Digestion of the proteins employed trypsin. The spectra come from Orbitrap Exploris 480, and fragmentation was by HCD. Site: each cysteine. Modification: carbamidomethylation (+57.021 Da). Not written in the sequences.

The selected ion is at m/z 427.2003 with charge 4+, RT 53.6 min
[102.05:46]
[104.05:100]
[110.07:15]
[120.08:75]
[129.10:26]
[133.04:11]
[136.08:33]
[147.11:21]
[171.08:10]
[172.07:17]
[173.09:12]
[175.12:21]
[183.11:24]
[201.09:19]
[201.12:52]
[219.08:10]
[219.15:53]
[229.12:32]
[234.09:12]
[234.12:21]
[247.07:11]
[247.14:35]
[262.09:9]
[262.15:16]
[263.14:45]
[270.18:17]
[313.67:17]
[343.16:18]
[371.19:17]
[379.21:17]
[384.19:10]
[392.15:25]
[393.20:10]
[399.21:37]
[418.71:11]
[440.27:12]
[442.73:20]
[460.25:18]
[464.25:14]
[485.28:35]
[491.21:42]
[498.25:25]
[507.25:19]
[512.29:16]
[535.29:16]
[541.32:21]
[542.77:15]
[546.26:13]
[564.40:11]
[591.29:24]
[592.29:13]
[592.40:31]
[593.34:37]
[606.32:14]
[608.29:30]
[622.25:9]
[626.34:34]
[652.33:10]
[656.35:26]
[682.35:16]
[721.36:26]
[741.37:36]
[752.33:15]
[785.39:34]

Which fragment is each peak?
102.05	Imm-E
104.05	Imm-M
110.07	Imm-H
120.08	Imm-F
129.10	y1-H2O
147.11	y1
219.15	a2
247.14	b2
384.19	y6-H2O++
392.15	internal FED
393.20	y6++
440.27	y3
442.73	y7++
491.21	b4
498.25	y8-H2O++
507.25	y8++
541.32	y4
542.77	y9++
608.29	y10++
622.25	b5
656.35	y5
785.39	y6

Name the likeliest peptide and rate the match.
VFEDMAEVEDTHRK 99%